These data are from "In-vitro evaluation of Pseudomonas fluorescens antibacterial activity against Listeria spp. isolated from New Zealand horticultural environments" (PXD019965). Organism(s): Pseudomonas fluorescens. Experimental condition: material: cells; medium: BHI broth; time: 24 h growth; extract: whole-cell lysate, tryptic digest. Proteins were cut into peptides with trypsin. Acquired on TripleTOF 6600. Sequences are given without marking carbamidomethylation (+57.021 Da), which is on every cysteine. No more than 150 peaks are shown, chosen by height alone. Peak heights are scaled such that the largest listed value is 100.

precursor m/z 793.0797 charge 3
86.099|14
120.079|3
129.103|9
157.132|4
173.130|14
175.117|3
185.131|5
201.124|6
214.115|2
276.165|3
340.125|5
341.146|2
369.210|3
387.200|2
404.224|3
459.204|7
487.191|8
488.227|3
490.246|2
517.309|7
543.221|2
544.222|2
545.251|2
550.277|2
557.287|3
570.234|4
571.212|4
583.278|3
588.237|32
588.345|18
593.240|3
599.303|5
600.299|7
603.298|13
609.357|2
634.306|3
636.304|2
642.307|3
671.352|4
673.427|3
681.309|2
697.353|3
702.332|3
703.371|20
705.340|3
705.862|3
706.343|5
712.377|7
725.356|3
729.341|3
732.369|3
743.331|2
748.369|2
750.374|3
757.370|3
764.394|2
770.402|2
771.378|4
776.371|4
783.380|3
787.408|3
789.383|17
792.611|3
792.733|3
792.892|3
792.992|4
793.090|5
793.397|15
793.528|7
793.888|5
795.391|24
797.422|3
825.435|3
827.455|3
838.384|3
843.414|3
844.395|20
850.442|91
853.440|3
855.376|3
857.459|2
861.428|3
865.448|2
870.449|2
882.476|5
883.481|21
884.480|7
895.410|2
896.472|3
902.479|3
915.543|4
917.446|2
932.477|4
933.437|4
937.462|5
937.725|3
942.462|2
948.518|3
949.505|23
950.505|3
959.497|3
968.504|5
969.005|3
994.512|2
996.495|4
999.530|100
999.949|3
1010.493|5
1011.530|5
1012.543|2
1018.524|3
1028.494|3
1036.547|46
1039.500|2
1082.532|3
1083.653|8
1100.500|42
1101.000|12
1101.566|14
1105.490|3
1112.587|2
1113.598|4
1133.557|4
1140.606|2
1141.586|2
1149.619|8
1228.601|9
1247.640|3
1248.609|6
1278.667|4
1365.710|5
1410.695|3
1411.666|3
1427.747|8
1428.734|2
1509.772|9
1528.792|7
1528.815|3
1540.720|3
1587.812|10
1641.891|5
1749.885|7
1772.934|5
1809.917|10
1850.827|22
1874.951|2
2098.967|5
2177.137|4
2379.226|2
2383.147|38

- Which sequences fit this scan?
  TVEEKPLSQSELSVFDALQTR (prob. 0.99)

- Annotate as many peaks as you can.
  86.099 Imm-L/I, 120.079 Imm-F, 173.130 a2+, 175.117 y1+, 201.124 b2+, 276.165 y2+, 387.200 y3-NH3+, 404.224 y3+, 459.204 b4+, 517.309 y4+, 550.277 b10++, 588.345 y5+, 642.307 int(PLSQSE), 671.352 b12++, 703.371 y6+, 705.862 b13-H2O++, 706.343 b13-NH3++, 764.394 b14++, 787.408 precursor-NH3+++, 850.442 y7+, 932.477 y8-NH3+, 949.505 y8+, 950.505 y8+ isotope, 994.512 b9-H2O+, 1018.524 y9-H2O+, 1036.547 y9+, 1082.532 b10-NH3+, 1149.619 y10+, 1228.601 b11+, 1278.667 y11+, 1365.710 y12+, 1410.695 b13-H2O+, 1411.666 b13-NH3+, 1509.772 b14-H2O+, 1772.934 y16-H2O+, 2177.137 y19+

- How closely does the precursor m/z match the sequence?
  The calculated m/z comes out at 793.0797, for an error of 0.0 ppm.

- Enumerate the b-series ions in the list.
  b2, b4, b10, b11, b12 and b14.

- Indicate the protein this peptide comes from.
  DUF4917 domain-containing protein (PS928_01460, A0A5E7SS83), residues 51 to 71 (other genes whose proteins hold it: 9).

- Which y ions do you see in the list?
  y1, y2, y3, y4, y5, y6, y7, y8, y9, y10, y11, y12 and y19.